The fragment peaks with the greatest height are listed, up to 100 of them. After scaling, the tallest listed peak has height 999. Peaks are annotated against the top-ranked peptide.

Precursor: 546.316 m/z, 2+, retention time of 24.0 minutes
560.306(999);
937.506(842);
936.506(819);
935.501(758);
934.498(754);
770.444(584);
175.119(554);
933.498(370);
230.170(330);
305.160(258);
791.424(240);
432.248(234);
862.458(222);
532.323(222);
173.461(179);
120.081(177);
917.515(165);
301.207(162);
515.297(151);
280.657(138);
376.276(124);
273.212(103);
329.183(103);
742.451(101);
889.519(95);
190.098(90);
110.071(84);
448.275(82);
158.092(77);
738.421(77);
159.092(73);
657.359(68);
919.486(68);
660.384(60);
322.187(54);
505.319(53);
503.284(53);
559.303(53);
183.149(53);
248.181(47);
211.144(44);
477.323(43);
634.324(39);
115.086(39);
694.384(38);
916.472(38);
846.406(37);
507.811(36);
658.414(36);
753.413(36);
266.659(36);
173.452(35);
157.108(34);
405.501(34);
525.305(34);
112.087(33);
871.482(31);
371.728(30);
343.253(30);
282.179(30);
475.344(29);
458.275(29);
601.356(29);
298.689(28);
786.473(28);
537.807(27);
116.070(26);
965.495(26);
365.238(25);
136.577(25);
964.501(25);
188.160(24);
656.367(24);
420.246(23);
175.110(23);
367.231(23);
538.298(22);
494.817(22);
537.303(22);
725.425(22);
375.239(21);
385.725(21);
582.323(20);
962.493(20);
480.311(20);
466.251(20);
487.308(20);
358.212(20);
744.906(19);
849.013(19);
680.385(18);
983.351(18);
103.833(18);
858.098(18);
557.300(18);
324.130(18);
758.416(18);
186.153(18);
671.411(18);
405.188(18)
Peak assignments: y1 +R = 175.119, y2 +F = 322.187, y4 +PL = 532.323, y5 +Q = 660.384, y6 +M = 791.424, b1 +[TMT6plex]-A = 301.207, b2 +M = 432.248, b3 +Q = 560.306, b4 +P = 657.359, b5 +L = 770.444, b6 +F = 917.515, y1-18 = 157.108, y1-17 = 158.092, y2-17 = 305.160, y4-17 = 515.297, b5-17 = 753.413, a1 = 273.212, a5 = 742.451, a6 = 889.519, prec-17^2+ = 537.807, int(PLF) = 358.212, Imm-R-17 = 112.087, Imm-F = 120.081, intact tag = 230.170
Proposed sequence: [TMT6plex]-AMQPLFR
Confidence: secure, 99%
Modified residues: a TMT 6/10/11-plex tag on the N-terminus; Explained intensity: 42%; Bond coverage: 6 of 6; From protein: Thioredoxin domain-containing protein 3 (NME8, Q8N427); Protein positions: 44-50; Species: Homo sapiens; Neutral mass: 1090.617 Da; Order not shown by the fragments: none

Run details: Organism of origin: Homo sapiens. The sample: material: sperm from semen; clinical group: normal. Protease used: trypsin. The instrument in this experiment was Orbitrap Fusion; ions were fragmented by HCD.